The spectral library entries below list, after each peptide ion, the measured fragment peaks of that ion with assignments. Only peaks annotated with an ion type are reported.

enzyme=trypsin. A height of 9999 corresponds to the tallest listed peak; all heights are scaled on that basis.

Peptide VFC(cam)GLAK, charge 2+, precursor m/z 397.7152
72.08[9999] immonium V
84.08[1326] immonium K-NH3
86.10[2986] immonium L/I
101.11[111] immonium K
120.08[5278] immonium F
129.10[1598] y1-H2O
130.09[624] y1-NH3
133.04[251] immonium C(cam)
147.11[1329] y1
171.11[134] GL internal
200.14[198] y2-H2O
218.06[599] C(cam)G internal
218.15[792] y2
219.15[2234] a2
247.14[403] b2
308.10[126] FC(cam) internal
331.14[1340] C(cam)GL internal
365.13[553] FC(cam)G internal
388.25[818] y4
402.18[446] C(cam)GLA internal
548.28[1904] y5
695.35[804] y6
Estimated probability: 98%

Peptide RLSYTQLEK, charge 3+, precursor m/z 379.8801
84.04[3589] immonium E-H2O
84.08[4736] immonium K-NH3
86.10[2993] immonium L/I
101.07[2129] immonium Q
102.05[1427] immonium E
112.09[489] immonium R-NH3
129.10[2949] y1-H2O
130.09[2514] y1-NH3
136.08[9999] immonium Y
147.11[3676] y1
212.10[418] TQ-H2O internal
215.14[572] LE-CO internal
225.12[162] LE-H2O internal
230.11[980] TQ internal
242.20[442] a2
243.13[190] LE internal
253.17[140] b2-NH3
258.14[2484] y2-H2O
270.19[1720] b2
276.15[1220] y2
329.23[1544] a3
339.21[1115] b3-H2O
353.18[208] QLE-H2O internal
357.22[5629] b3
371.19[202] QLE internal
389.24[1909] y3
492.29[3508] a4
499.28[823] y4-H2O
500.27[2005] y4-NH3
517.30[911] y4
520.29[3657] b4
603.32[1078] b5-H2O
621.34[540] b5
731.38[169] b6-H2O
749.39[200] b6
Estimated probability: 99%

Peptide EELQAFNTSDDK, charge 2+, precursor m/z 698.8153
101.07[2964] immonium Q
102.06[1896] a1
120.08[1802] immonium F
129.10[3154] y1-H2O
130.09[605] y1-NH3
147.11[1405] y1
200.10[510] QA internal
231.10[4084] a2
241.08[3635] b2-H2O
242.15[5693] LQ internal
259.09[8295] b2
262.14[3144] y2
353.18[514] ELQ-H2O internal
354.16[2795] b3-H2O
371.19[1333] ELQ internal
372.18[634] b3
377.16[655] y3
464.20[2798] y4
482.22[1659] b4-H2O
553.26[652] b5-H2O
565.25[2668] y5
661.28[468] y6-H2O
662.26[599] y6-NH3
679.29[4089] y6
808.35[405] y7-H2O
809.32[445] y7-NH3
826.35[5283] y7
880.37[516] y8-NH3
897.39[9999] y8
1007.43[475] y9-H2O
1008.43[2834] y9-NH3
1025.46[2257] y9
Estimated probability: 99%

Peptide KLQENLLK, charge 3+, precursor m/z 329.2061
74.06[328] y1 2+
84.04[2788] immonium E-H2O
84.08[6059] immonium K-NH3
86.10[9999] immonium L/I
87.06[321] immonium N
101.07[244] immonium Q
101.11[236] a1
102.05[1645] immonium E
129.10[3977] y1-H2O
130.09[1640] y1-NH3
147.11[2417] y1
187.14[167] y3 2+
224.18[187] b2-H2O
242.19[703] b2
260.20[810] y2
352.23[201] b3-H2O
370.24[237] b3
Estimated probability: 90%

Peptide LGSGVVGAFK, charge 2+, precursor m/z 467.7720
72.08[2425] immonium V
84.08[929] immonium K-NH3
86.10[9999] immonium L/I
120.08[3574] immonium F
129.10[1437] y1-H2O
130.09[510] y1-NH3
143.12[834] a2
145.06[237] GS internal
147.11[928] y1
157.10[106] GV internal
171.11[1335] b2
226.12[371] SGV-H2O internal
228.13[252] VGA internal
244.13[363] SGV internal
258.14[170] b3
261.16[1044] y5 2+
294.18[535] y2
301.15[256] GSGV internal
347.21[178] y3-H2O
365.22[201] y3
422.24[1792] y4
521.31[963] y5
620.38[170] y6
677.40[454] y7
764.43[434] y8
803.44[106] y9-H2O
821.45[694] y9
Estimated probability: 99%